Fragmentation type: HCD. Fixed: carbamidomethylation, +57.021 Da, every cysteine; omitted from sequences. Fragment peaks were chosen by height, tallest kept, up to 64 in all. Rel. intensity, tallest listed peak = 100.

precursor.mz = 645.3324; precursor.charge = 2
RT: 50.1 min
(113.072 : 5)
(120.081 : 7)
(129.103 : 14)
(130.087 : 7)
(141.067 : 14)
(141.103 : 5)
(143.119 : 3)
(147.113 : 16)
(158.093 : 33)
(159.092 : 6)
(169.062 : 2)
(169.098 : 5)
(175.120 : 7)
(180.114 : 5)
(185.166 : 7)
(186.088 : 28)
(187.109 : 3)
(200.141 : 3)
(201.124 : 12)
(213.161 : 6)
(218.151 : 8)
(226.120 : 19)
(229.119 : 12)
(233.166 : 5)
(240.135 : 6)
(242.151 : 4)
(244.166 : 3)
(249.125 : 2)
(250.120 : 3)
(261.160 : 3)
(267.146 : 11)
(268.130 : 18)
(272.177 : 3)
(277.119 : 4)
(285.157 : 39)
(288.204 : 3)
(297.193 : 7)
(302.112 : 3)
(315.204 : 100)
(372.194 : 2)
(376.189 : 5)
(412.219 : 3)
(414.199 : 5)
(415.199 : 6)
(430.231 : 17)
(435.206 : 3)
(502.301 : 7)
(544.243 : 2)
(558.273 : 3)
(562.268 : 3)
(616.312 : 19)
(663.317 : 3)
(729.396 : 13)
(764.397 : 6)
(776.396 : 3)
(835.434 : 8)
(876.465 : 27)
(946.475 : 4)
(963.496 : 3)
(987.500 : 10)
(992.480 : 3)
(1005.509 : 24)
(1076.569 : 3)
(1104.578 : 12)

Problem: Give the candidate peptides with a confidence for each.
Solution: NAVEFLWDPAK (very high)

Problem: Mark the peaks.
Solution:
315.204: y3
285.157: b3
158.093: a2
186.088: b2
876.465: y7
1005.509: y8
616.312: y5
268.130: b3-NH3
430.231: y4
147.113: y1
129.103: y1-H2O
729.396: y6
201.124: y2-NH3
1104.578: y9
229.119: int(VE)
267.146: b3-H2O
987.500: y8-H2O
218.151: y2
120.081: imm. F
297.193: y3-H2O
130.087: y1-NH3
159.092: imm. W
415.199: int(LWD)
169.098: int(PA)
376.189: int(VEF)
141.103: int(PA-CO)
414.199: b4
233.166: int(FL-CO)
277.119: int(EF)
200.141: y2-H2O
261.160: int(FL)
562.268: int(FLWD)
302.112: int(WD)
412.219: y4-H2O
169.062: b2-NH3
249.125: int(EF-CO)
544.243: b5-NH3